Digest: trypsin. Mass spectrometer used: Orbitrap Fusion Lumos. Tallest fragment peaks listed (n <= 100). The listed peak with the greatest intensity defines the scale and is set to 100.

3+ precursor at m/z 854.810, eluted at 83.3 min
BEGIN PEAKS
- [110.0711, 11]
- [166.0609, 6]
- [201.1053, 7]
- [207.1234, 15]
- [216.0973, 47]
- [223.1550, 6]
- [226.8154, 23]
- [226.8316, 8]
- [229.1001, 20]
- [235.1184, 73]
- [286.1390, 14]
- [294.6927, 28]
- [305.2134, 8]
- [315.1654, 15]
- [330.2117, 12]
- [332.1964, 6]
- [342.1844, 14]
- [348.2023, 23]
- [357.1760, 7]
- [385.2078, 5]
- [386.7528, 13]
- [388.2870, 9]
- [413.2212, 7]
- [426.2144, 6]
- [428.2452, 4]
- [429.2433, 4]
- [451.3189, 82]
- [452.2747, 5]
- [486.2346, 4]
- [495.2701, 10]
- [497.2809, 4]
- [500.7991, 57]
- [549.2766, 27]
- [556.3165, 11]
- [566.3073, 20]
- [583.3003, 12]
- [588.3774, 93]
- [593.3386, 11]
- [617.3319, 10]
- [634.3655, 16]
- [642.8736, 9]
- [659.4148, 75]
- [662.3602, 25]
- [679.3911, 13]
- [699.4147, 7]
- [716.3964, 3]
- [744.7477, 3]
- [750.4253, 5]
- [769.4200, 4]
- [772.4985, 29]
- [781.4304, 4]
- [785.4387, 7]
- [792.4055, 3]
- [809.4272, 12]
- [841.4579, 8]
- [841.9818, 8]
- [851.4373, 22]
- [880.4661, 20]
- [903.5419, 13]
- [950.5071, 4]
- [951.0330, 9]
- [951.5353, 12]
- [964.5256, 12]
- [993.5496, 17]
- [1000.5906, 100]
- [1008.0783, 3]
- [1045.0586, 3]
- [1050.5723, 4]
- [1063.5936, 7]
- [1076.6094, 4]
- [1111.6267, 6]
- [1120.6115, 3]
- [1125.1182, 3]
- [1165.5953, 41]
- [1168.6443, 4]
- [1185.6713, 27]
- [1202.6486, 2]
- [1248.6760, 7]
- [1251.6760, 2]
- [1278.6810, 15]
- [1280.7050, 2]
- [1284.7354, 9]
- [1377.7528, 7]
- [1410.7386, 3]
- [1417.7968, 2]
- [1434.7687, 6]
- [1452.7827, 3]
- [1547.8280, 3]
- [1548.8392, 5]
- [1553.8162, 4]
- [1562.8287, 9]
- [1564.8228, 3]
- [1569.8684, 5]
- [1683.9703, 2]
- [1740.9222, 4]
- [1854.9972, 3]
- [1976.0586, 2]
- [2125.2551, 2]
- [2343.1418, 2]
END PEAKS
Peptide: TNVPHIFAIGDIVGQPMLAHK[+304.2071]
Confidence in the match: secure
Modifications: a TMTpro tag on K21; Share of listed intensity explained: 84%; Bonds covered: 18 of 20; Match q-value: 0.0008; Stretches of unproven order: T1-N2, P4-H5
Peak identities:
110.0711 immonium H
201.1053 internal-PM-CO
207.1234 internal-PH-CO
216.0973 b2
229.1001 internal-PM
235.1184 internal-PH
286.1390 internal-IGD
294.6927 y2++
305.2134 whole tag
315.1654 b3
330.2117 y3++
332.1964 internal-IFA
342.1844 internal-PML
348.2023 internal-PHI
357.1760 internal-AIGD
385.2078 internal-GDIV
386.7528 y4++
413.2212 internal-PMLA
451.3189 y1
452.2747 y5++
495.2701 internal-PHIF
497.2809 b9++
500.7991 y6++
549.2766 b5
556.3165 y7-NH3++
566.3073 internal-PHIFA
583.3003 b11++
588.3774 y2
593.3386 y8++
634.3655 y9-NH3++
642.8736 y9++
659.4148 y3
662.3602 b6
679.3911 internal-PHIFAI
699.4147 y10++
772.4985 y4
781.4304 a7
785.4387 y12++
792.4055 b7-NH3
809.4272 b7
841.9818 y13++
880.4661 b8
903.5419 y5
951.0330 y15++
951.5353 y15++ 13C
993.5496 b9
1000.5906 y6
1050.5723 b10
1111.6267 y7-NH3
1165.5953 b11
1168.6443 y8-NH3
1185.6713 y8
1278.6810 b12
1284.7354 y9
1377.7528 b13
1434.7687 b14
1562.8287 b15
1569.8684 y12